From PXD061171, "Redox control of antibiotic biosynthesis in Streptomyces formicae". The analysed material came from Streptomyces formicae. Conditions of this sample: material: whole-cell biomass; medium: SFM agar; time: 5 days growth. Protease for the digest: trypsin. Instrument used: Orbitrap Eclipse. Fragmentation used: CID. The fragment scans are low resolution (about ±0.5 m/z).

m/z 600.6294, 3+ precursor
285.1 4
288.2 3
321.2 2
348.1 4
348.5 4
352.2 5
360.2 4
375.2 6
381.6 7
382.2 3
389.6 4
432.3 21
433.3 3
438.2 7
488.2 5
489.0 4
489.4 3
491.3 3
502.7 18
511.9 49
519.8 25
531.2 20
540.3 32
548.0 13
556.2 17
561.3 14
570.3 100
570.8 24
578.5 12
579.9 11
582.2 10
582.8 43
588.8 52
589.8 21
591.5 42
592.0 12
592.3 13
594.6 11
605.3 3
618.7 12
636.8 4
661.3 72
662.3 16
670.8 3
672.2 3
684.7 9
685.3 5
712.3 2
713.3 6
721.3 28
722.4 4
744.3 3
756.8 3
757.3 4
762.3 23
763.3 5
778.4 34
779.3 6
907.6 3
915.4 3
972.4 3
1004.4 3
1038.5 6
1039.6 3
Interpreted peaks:
mz,ion
288.2,y2 +IR
375.2,y3 +S
432.3,y4 +G
661.3,y7 +GN[Deamidated]G
762.3,y8 +T
381.6,y8²⁺
511.9,y10²⁺ +PY
540.3,y11²⁺ +G
491.3,b2 +[TMTpro]-EG
721.3,b4 +TE
778.4,b5 +G
1038.5,b7 +PY
519.8,b7²⁺
570.3,b8²⁺ +T
684.7,b11²⁺ +GN[Deamidated]G
713.3,b12²⁺ +G
744.3,y8-H2O
502.7,y10-H2O²⁺
561.3,b8-H2O²⁺
433.3,y4 isotope
662.3,y7 isotope
722.4,b4 isotope
763.3,y8 isotope
779.3,b5 isotope
1039.6,b7 isotope
First choice: [TMTpro]-EGTEGPYTGN[Deamidated]GGSIR
Estimated confidence: highly likely, 90%
Other possibilities: [TMTpro]-EGTEGPYTGN[Deamidated]GGSLR, less likely, 5%
Modifications: a TMTpro tag on the N-terminus and deamidation on N10 | Elemental formula: C69[13C]7H119N19[15N]2O29 | Calculated monoisotopic mass: 1798.8658 Da | Error: +0.3 ppm | Matched intensity: 55% | Source protein: 3-isopropylmalate dehydrogenase (leuB, A0A291QGM3) | Location: 132-146 | Organism: Streptomyces formicae